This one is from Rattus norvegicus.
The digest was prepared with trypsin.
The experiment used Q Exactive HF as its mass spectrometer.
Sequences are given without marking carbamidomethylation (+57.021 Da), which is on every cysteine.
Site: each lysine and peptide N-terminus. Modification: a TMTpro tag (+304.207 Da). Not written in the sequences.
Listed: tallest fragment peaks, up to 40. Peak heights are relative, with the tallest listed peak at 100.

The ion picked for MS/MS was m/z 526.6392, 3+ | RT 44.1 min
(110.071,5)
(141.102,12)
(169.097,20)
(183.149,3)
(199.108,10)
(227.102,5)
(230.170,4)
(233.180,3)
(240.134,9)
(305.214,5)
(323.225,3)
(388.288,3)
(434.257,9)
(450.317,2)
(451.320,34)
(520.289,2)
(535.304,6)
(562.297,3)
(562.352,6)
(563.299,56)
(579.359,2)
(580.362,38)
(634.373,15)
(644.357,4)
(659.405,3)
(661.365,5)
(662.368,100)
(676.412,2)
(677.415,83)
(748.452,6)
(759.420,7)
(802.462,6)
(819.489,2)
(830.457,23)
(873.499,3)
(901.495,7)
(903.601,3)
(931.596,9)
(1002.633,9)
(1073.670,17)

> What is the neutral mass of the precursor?
Result 1576.896 Da; calc: (m/z − 1.00728) × 3.

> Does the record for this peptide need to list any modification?
Modifications to report: none.

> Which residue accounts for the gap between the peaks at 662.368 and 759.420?
The residue matching the gap of 97.052 is proline (P), residue mass 97.053.

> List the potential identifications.
EEVPAAPEK (confident, 99%)

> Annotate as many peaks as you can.
662.368 b3, 677.415 y3, 563.299 b2, 580.362 y2, 451.320 y1, 830.457 b5, 169.097 internal PA, 634.373 a3, 141.102 internal PA-28, 199.108 internal PE-28, 434.257 b1, 240.134 internal PAA, 759.420 b4, 901.495 b6, 562.352 y2-18, 535.304 a2, 748.452 y4, 802.462 y5-17, 227.102 internal PE, 305.214 whole tag, 644.357 b3-18, 659.405 y3-18, 873.499 a6, 819.489 y5